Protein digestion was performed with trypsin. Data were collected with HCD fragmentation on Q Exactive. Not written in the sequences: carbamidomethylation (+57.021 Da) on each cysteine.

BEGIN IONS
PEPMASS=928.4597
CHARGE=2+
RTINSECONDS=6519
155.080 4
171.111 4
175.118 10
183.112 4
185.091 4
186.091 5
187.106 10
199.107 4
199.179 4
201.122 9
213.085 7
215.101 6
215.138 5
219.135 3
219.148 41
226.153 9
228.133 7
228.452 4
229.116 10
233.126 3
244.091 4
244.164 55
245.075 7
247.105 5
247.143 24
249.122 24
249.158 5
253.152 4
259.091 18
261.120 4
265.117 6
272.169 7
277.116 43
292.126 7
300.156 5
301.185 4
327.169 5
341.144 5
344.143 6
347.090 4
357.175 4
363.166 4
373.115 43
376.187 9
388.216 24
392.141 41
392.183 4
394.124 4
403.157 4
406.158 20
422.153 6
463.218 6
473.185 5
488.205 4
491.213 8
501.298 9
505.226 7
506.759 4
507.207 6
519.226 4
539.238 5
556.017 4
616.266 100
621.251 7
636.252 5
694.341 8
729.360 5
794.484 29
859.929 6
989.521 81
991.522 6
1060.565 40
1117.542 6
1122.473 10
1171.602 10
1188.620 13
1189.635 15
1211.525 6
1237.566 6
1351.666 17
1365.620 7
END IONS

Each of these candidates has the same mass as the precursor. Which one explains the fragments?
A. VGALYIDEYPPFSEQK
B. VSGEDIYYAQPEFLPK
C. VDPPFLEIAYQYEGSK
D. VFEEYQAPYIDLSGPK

Selected: D, VFEEYQAPYIDLSGPK. b and y ions matched: 1 for A, 3 for B, 1 for C and 11 for D.

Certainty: near certain, 99%
Ions assigned: 244.164 is y(2) | 301.185 is y(3) | 388.216 is y(4) | 501.298 is y(5) | 989.521 is y(9) | 1060.565 is y(10) | 1188.620 is y(11) | 1351.666 is y(12) | 247.143 is b(2) | 376.187 is b(3) | 505.226 is b(4) | 226.153 is y(2)-H2O | 1171.602 is y(11)-NH3 | 219.148 is a(2) | 363.166 is internal YQA | 406.158 is internal FEE | 422.153 is internal EEY